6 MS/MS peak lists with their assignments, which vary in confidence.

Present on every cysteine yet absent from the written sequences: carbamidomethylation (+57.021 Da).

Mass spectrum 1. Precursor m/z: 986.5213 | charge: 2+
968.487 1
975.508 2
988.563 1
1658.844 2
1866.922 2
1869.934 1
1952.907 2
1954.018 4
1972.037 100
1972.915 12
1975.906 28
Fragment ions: y15 = 1658.844; b8 = 975.508; precursor = 1972.037
Peptide candidates:
#1 K[hydroxyisobutyryl]VITAFNDGLN[Deamidated]HLDSLK 35%
#2 none of these 65%
Precursor neutral mass: 1971.028 Da

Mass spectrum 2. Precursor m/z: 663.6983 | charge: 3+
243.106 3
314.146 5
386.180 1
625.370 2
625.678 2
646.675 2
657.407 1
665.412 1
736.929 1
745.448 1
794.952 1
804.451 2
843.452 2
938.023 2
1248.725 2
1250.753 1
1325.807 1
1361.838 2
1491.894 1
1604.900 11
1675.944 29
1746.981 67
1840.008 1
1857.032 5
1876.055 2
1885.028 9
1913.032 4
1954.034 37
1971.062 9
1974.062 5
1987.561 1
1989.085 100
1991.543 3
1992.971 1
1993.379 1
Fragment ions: y5 = 657.407; y9 = 1248.725; y10 +I = 1361.838; y11^2 +Q = 745.448; y12 +D = 1604.900; y13 +A = 1675.944; y14 +A = 1746.981; y15^2 +Q = 938.023; b2 +NQ = 243.106; b3 +A = 314.146; y11-17^2 = 736.929; y15-18 = 1857.032; precursor = 1989.085
Peptide candidates:
#1 NQAADQITK[hydroxyisobutyryl]LYHLFLK 85%
#2 none of these 15%
Formula: C92H145N23O26
Matched intensity: 72%
Precursor neutral mass: 1988.073 Da

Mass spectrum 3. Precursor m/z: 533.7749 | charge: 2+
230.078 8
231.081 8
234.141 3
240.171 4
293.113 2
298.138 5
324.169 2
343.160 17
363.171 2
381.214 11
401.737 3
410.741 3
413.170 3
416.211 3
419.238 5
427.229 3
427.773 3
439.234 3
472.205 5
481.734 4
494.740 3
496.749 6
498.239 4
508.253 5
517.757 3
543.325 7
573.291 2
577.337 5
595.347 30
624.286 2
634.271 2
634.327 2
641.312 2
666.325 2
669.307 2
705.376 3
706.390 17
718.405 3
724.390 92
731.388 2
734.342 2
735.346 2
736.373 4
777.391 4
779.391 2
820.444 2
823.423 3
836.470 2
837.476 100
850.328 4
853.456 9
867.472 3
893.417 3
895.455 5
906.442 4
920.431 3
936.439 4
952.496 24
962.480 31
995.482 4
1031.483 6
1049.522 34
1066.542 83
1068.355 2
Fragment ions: y2 +SK = 234.141; y3 +F = 381.214; y4 +K[hydroxyisobutyryl] = 595.347; y5 +E = 724.390; y6 +L = 837.476; y6^2 = 419.238; y7 +D = 952.496; b2 +ND = 230.078; b3 +L = 343.160; b4 +E = 472.205; b7 +K[hydroxyisobutyryl]FS = 920.431; y4-18 = 577.337; y5-18 = 706.390; y6-17 = 820.444; b5-17 = 669.307; precursor = 1066.542
Peptide candidates:
#1 NDLEK[hydroxyisobutyryl]FSK 90%
Formula: C47H75N11O17
Matched intensity: 64%
Precursor neutral mass: 1065.535 Da

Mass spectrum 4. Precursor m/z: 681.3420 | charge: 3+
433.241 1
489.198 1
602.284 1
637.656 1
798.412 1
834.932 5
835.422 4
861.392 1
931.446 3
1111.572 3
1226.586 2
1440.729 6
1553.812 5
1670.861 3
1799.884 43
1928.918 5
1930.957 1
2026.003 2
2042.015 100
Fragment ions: y4 = 433.241; y7 +HID = 798.412; y10 +LEA = 1111.572; y11 +D = 1226.586; y12 +K[hydroxyisobutyryl] = 1440.729; y13 +L = 1553.812; y14^2 +D = 834.932; y15 +M = 1799.884; y16 +E = 1928.918; b4 = 489.198; b5 +L = 602.284; b7 +K[hydroxyisobutyryl]D = 931.446; precursor = 2042.015
Peptide candidates:
#1 LEMDLK[hydroxyisobutyryl]DLEAHIDTANK 90%
Formula: C87H144N22O32S
Matched intensity: 93%
Precursor neutral mass: 2041.004 Da

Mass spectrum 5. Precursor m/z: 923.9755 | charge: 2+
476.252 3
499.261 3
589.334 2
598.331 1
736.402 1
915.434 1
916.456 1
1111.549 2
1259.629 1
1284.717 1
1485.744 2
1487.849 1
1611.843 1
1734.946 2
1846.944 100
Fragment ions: y5 = 499.261; y6 +V = 598.331; y11 = 1111.549; y14 +NIF = 1485.744; b3 +FK[hydroxyisobutyryl]N = 476.252; b4 +I = 589.334; b5 +F = 736.402; precursor = 1846.944
Peptide candidates:
#1 FK[hydroxyisobutyryl]NIFGNDNIVGTHGK 40%
#2 none of these 60%
Precursor neutral mass: 1845.936 Da

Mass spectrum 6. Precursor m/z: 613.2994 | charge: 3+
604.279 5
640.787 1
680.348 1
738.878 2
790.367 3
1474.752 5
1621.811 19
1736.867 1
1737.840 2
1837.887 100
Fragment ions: y4 = 604.279; y5 +W = 790.367; y10 = 1474.752; y11 +F = 1621.811; y12 +D = 1736.867; precursor = 1837.887
Peptide candidates:
#1 TDFDKNK[hydroxyisobutyryl]IWYEHR 20%
#2 TDFDK[hydroxyisobutyryl]NKIWYEHR 20%
#3 none of these 60%
The doubt is over which residue is modified.
Precursor neutral mass: 1836.876 Da

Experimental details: The origin of the sample is Mus musculus. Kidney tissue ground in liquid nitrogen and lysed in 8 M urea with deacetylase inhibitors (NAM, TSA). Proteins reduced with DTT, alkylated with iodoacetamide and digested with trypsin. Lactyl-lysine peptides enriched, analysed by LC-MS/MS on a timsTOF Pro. Peptides were generated by digestion with trypsin. Mass spectrometer used: timsTOF Pro. Processing: isotope clusters collapsed and converted to charge 1; other peaks left as measured.